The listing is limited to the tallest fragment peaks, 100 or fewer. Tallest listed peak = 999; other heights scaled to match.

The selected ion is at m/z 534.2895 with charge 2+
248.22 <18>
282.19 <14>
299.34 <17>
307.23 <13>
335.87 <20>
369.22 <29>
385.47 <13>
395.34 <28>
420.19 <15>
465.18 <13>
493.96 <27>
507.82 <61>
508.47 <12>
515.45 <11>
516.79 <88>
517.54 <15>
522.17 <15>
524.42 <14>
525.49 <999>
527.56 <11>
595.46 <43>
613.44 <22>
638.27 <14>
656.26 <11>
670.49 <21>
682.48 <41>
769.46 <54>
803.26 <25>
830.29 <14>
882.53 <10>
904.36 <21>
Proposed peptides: {"QGLSSSLFTK": "secure, 99%"}
Mods: none; Elemental formula: C47H78N12O16; Mass error: -1.3 ppm; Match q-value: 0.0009
Peak assignments: y2 at 248.22, y3 at 395.34, y5 at 595.46, y6 at 682.48, y7 at 769.46, b4-17 at 369.22, prec-18^2+ at 525.49

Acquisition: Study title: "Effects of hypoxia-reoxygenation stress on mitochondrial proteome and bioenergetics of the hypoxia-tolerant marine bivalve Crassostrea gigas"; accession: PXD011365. The biological source of the sample is Magallana gigas. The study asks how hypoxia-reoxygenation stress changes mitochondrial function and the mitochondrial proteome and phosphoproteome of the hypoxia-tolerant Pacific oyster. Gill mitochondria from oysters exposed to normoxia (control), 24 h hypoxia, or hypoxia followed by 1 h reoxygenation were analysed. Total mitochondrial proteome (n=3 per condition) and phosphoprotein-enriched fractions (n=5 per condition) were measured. The sample: material: gill mitochondria. The digesting enzyme was trypsin. Which fragmentation method? CID. Fragment masses are of low resolution, good to about 0.5 m/z.